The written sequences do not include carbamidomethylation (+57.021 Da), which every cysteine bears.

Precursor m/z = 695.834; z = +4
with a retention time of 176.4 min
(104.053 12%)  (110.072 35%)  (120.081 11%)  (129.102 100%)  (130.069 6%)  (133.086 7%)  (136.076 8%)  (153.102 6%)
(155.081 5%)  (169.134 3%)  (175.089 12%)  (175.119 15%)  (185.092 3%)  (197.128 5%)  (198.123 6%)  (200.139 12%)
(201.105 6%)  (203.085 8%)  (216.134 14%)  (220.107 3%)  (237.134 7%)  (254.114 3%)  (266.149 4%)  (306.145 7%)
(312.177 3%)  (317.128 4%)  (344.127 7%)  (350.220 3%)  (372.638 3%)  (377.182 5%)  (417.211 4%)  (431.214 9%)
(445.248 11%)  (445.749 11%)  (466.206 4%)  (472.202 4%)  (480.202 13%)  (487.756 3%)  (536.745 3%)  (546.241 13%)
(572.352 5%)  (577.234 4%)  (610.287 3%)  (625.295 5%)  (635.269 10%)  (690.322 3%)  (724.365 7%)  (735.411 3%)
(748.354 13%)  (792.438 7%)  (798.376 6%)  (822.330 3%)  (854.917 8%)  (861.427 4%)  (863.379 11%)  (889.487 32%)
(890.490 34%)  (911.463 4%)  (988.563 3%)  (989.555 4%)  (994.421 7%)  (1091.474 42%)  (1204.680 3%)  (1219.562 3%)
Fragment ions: 104.053 = imm. M | 110.072 = imm. H | 120.081 = imm. F | 136.076 = imm. Y | 175.119 = y(1) | 185.092 = internal SP | 198.123 = b(2)-H2O | 200.139 = internal AK | 216.134 = b(2) | 237.134 = internal VH | 306.145 = internal TGF | 312.177 = y(2) | 344.127 = internal PMD | 350.220 = internal VHI | 377.182 = internal TGFA | 431.214 = b(9)-H3PO4^2 | 472.202 = y(3) | 480.202 = b(9)^2 | 487.756 = b(10)-H3PO4^2 | 536.745 = b(10)^2 | 546.241 = y(8)^2 | 610.287 = y(9)^2 | 625.295 = b(7)-H3PO4 | 635.269 = y(4) | 724.365 = b(8)-H3PO4 | 748.354 = y(5) | 798.376 = y(13)^2 | 822.330 = b(8) | 854.917 = y(14)^2 | 861.427 = b(9)-H3PO4 | 863.379 = y(6) | 911.463 = y(15)^2 | 994.421 = y(7) | 1091.474 = y(8) | 1219.562 = y(9)
Peptide matches: {"KSPS[Phospho]AGDVHILTGFAKPMDIYCHR": 0.80, "KS[Phospho]PSAGDVHILTGFAKPMDIYCHR": 0.20}
Source protein: Phosphatidylinositide phosphatase SAC2 (INPP5F, Q9Y2H2)

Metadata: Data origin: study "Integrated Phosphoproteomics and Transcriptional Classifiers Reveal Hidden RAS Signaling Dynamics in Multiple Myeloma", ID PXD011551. Sample organism: Homo sapiens. The sample: health: multiple myeloma; strain: AMO-1; extract: phosphopeptide enrichment (Fe3+-IMAC). Digestion enzyme: trypsin. Measured on Q Exactive Plus (HCD).